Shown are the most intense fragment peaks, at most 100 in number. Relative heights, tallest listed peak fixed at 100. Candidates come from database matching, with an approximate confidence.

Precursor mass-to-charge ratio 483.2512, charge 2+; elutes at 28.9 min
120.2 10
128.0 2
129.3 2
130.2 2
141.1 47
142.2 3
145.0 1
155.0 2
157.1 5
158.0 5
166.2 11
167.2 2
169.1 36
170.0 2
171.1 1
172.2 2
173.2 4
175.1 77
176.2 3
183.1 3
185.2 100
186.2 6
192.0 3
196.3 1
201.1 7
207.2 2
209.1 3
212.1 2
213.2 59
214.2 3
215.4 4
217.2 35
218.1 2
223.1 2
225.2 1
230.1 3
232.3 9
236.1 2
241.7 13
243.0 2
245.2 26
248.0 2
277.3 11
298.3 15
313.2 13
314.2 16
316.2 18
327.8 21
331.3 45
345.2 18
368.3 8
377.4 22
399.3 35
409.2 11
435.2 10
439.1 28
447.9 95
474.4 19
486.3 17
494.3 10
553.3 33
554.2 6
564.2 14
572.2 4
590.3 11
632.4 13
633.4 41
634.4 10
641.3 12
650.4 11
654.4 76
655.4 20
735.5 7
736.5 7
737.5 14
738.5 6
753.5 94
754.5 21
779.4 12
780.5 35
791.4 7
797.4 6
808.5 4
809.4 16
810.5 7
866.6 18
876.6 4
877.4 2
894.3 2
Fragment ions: 175.1 = y1; 331.3 = y2; 650.4 = y5; 797.4 = y6; 399.3 = y6^2+; 447.9 = y7^2+; 169.1 = b2; 316.2 = b3; 791.4 = b7; 157.1 = y1-H2O; 158.0 = y1-NH3; 313.2 = y2-H2O; 314.2 = y2-NH3; 486.3 = y4-NH3; 632.4 = y5-H2O; 779.4 = y6-H2O; 876.6 = y7-H2O; 298.3 = b3-H2O; 141.1 = a2; 474.4 = precursor-H2O^2+; 120.2 = imm. F
Suggested sequence: APFFGDRR
Reliability: high
Modifications: none | Precursor mass error: -0.1 ppm | From protein: Chaperonin GroEL 1 (groEL1, A0QSS4) | Position in protein: 276-283 | Protein's organism: Mycolicibacterium smegmatis | Neutral mass: 964.488 Da | Order not fixed by the main ion series: F4-D6

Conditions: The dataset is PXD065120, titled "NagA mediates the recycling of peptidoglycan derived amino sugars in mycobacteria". Sample: Mycolicibacterium smegmatis. Recorded for this sample: material: whole cells; medium: Middlebrook 7H9; time: mid-exponential phase (OD600 0.8); genotype: wild type. Enzyme used for proteolysis: trypsin. MS used: Orbitrap Fusion. Fragment tolerance: 0.5 m/z.